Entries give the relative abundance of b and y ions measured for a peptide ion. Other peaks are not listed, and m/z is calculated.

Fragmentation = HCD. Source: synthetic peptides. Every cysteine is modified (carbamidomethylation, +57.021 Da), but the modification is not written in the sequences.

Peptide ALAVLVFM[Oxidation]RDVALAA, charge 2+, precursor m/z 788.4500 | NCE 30
(161.092, 30) (y2)
(185.128, 77) (b2)
(256.166, 100) (b3)
(274.176, 12) (y3)
(345.213, 5) (y4)
(355.234, 73) (b4)
(468.318, 41) (b5)
(509.299, 4) (b9(2+))
(566.813, 75) (b10(2+))
(616.347, 34) (b11(2+))
(651.866, 22) (b12(2+))
(714.455, 4) (b7)
(715.410, 10) (y7)
(862.445, 12) (y8)
(1009.514, 30) (y9)
(1017.591, 4) (b9)
(1108.582, 36) (y10)
(1132.618, 34) (b10)
(1221.666, 29) (y11)
(1231.687, 30) (b11)
(1302.724, 86) (b12)
(1320.734, 4) (y12)
(1391.771, 5) (y13)
(1415.808, 12) (b13)

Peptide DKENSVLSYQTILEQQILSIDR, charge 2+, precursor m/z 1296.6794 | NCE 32
(175.119, 65) (y1)
(244.129, 20) (b2)
(290.146, 31) (y2)
(373.172, 27) (b3)
(403.230, 19) (y3)
(487.215, 28) (b4)
(490.262, 81) (y4)
(574.247, 22) (b5)
(603.346, 62) (y5)
(673.315, 49) (b6)
(716.430, 34) (y6)
(786.399, 47) (b7)
(844.489, 31) (y7)
(873.431, 23) (b8)
(972.547, 55) (y8)
(1036.495, 18) (b9)
(1101.590, 61) (y9)
(1164.553, 15) (b10)
(1214.674, 100) (y10)
(1239.166, 11) (y21(2+))
(1265.601, 10) (b11)
(1327.758, 38) (y11)
(1378.685, 16) (b12)
(1428.806, 62) (y12)
(1491.769, 9) (b13)
(1556.864, 55) (y13)
(1620.812, 5) (b14)
(1719.928, 40) (y14)
(1748.870, 3) (b15)
(1806.960, 69) (y15)
(1876.929, 2) (b16)
(1920.044, 47) (y16)
(1990.013, 2) (b17)

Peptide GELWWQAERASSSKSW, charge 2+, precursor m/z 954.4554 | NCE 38
(187.071, 100) (b2)
(205.097, 42) (y1)
(292.129, 26) (y2)
(300.155, 68) (b3)
(486.235, 47) (b4)
(908.458, 26) (y8)
(1037.501, 16) (y9)
(1108.538, 50) (y10)
(1156.553, 13) (b9)
(1236.597, 77) (y11)
(1422.676, 85) (y12)

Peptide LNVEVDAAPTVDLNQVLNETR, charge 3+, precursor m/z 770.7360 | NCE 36
(175.119, 64) (y1)
(228.134, 100) (b2)
(276.167, 39) (y2)
(327.203, 20) (b3)
(405.209, 15) (y3)
(456.245, 13) (b4)
(519.252, 29) (y4)
(632.336, 62) (y5)
(731.405, 37) (y6)
(741.378, 11) (b7)
(812.415, 10) (b8)
(859.463, 26) (y7)
(973.506, 37) (y8)
(1086.590, 20) (y9)
(1201.617, 22) (y10)

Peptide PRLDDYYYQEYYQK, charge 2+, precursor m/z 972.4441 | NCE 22
(147.113, 12) (y1)
(254.161, 6) (b2)
(275.171, 32) (y2)
(438.235, 35) (y3)
(482.272, 36) (b4)
(597.299, 100) (b5)
(601.298, 43) (y4)
(672.299, 21) (b10(2+))
(730.341, 12) (y5)
(753.830, 16) (b11(2+))
(760.362, 6) (b6)
(835.362, 15) (b12(2+))
(858.399, 15) (y6)
(899.391, 59) (b13(2+))
(923.426, 16) (b7)
(923.918, 6) (y13(2+))
(1021.463, 15) (y7)
(1184.526, 7) (y8)
(1214.548, 14) (b9)
(1343.590, 33) (b10)
(1347.589, 56) (y9)
(1462.616, 20) (y10)
(1506.654, 29) (b11)
(1669.717, 30) (b12)
(1797.776, 14) (b13)

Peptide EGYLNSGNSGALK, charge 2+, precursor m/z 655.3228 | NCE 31
(147.113, 14) (y1)
(187.071, 23) (b2)
(260.197, 9) (y2)
(331.234, 6) (y3)
(350.135, 48) (b3)
(388.255, 8) (y4)
(475.287, 9) (y5)
(562.291, 2) (y11(2+))
(589.330, 9) (y6)
(646.352, 39) (y7)
(733.384, 65) (y8)
(847.427, 100) (y9)
(960.511, 35) (y10)
(1123.574, 3) (y11)

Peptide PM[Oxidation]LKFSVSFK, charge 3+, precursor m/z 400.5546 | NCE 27
(147.113, 53) (y1)
(191.110, 1) (y3(2+))
(240.644, 2) (y4(2+))
(243.641, 6) (b4(2+))
(245.095, 64) (b2)
(284.160, 3) (y5(2+))
(294.181, 41) (y2)
(317.175, 25) (b5(2+))
(357.695, 8) (y6(2+))
(358.180, 33) (b3)
(360.691, 13) (b6(2+))
(381.213, 100) (y3)
(410.225, 4) (b7(2+))
(421.742, 23) (y7(2+))
(453.741, 6) (b8(2+))
(478.284, 20) (y8(2+))
(480.282, 47) (y4)
(486.274, 23) (b4)
(527.276, 4) (b9(2+))
(551.802, 53) (y9(2+))
(567.314, 96) (y5)
(633.343, 5) (b5)
(714.382, 46) (y6)
(720.375, 5) (b6)
(819.443, 2) (b7)
(842.477, 16) (y7)
(906.475, 5) (b8)
(955.561, 1) (y8)

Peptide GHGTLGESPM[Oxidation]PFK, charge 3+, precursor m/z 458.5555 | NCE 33
(147.113, 28) (y1)
(195.088, 24) (b2)
(252.109, 11) (b3)
(294.181, 18) (y2)
(318.165, 45) (y5(2+))
(353.157, 21) (b4)
(361.681, 8) (y6(2+))
(391.234, 100) (y3)
(466.241, 20) (b5)
(523.262, 37) (b6)
(538.269, 14) (y4)
(635.322, 62) (y5)
(652.305, 33) (b7)
(722.354, 24) (y6)
(739.337, 9) (b8)
(908.418, 2) (y8)